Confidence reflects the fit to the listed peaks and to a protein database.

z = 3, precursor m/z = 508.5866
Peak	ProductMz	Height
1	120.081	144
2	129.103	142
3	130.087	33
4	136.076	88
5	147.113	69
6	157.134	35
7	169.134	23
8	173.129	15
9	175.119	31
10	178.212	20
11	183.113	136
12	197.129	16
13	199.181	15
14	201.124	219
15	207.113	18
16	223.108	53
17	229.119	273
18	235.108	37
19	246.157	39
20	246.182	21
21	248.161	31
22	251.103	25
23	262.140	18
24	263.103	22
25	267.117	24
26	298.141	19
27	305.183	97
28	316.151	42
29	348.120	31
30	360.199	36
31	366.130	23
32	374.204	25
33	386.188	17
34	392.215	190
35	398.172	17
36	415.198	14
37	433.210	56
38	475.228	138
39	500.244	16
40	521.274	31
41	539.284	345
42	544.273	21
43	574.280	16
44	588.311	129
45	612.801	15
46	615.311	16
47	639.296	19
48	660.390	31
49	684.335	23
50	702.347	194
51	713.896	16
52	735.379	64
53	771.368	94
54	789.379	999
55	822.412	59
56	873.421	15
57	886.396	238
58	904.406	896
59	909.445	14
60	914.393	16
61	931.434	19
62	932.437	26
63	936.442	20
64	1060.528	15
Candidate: SKVDNASSFLN(+0.98)NAR
Estimated confidence: strong, 90%
Not ruled out: SKVDNASSFLNN(+0.98)AR [very weak, 5%]
The fragments leave the site open.
Chemical formula: C63H102N20O24 | Monoisotopic mass: 1522.7376 Da | Precursor mass error: +0.3 ppm | Order not fixed by the main ion series: S1-N5
Labelled peaks for the leading candidate: immonium F (120.081), y1 (175.119), y2 (246.157), y3 (360.199), b8-H2O 2+ (386.188), y4 (475.228), b5 (544.273), y5 (588.311), b6 (615.311), b7-H2O (684.335), b7 (702.347), y6 (735.379), b8-H2O (771.368), b8 (789.379), y7 (822.412), y8 (909.445), b9 (936.442)

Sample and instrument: The biological material was derived from Borreliella burgdorferi. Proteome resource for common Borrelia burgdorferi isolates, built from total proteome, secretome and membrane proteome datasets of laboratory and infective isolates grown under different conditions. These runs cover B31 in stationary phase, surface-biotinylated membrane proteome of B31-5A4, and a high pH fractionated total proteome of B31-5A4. Sample details: run type: fraction series; strain: B31-5A4; extract: total proteome, high pH reversed-phase fractionation; fraction: fraction 13.